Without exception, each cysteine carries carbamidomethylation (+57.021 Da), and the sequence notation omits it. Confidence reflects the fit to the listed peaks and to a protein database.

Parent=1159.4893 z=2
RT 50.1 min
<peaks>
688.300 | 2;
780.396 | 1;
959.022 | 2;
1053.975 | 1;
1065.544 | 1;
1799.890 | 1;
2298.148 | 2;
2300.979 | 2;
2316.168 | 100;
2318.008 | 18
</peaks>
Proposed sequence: GEICDINGTCVDAAEDEFFR
Confidence: about even
Neutral mass: 2316.964 Da
What each peak is:
b6	688.300

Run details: Organism(s): Arabidopsis thaliana. Sample details: material: seedlings; time: 10 days; extract: anti-GFP immunoprecipitation. Proteins were proteolysed with trypsin. The fragmentation method was CID, and the measurements were made on timsTOF Pro.